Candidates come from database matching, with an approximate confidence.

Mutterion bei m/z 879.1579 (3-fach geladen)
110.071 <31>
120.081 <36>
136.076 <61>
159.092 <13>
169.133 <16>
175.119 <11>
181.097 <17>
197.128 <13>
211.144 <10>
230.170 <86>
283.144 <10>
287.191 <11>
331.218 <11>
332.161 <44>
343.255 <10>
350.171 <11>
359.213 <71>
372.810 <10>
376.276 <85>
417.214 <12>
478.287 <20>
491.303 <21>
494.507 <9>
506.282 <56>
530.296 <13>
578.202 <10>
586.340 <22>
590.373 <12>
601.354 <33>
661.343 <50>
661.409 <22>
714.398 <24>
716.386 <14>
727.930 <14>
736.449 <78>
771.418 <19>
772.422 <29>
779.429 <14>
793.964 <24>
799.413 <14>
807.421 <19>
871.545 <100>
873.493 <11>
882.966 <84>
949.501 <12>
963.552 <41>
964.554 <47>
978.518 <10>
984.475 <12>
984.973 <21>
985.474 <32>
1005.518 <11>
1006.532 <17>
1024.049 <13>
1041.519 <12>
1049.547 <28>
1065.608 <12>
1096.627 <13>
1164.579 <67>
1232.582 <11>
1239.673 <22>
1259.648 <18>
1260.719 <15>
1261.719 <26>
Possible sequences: {"[TMT6plex]-EFPGFLEN[Deamidated]QK[TMT6plex]DPLAVDK[TMT6plex]": "secure"}
Modified residues: a TMT 6/10/11-plex tag on the N-terminus, deamidation on N8, a TMT 6/10/11-plex tag on K10 and a TMT 6/10/11-plex tag on K17
Calculated mass: 2634.4514 Da
Error: +0.2 ppm
Matched intensity: 52%
Bonds covered: 10 of 16
Precursor neutral mass: 2634.452 Da
Order taken from the database: P3-F5, L6-E7, Q9-D11, P12-L13
Assigned peaks: y1 376.276; y2 491.303; y3 590.373; y4 661.409; y6 871.545; y9++ 736.449; y10++ 793.964; b1 359.213; b2 506.282; b5 807.421; b7 1049.547; b8 1164.579; b11++ 882.966; y9-NH3++ 727.930; a1 331.218; a2 478.287; a5 779.429; internal PL 211.144; internal N[Deamidated]QK[TMT6plex] 601.354; imm(F) 120.081; whole tag 230.170

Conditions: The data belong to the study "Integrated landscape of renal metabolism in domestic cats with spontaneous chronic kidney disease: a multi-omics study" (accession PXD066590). The origin of the sample is Felis catus. The sample: material: kidney medulla. The proteins underwent trypsin digestion. The spectra were recorded on Orbitrap Fusion Lumos.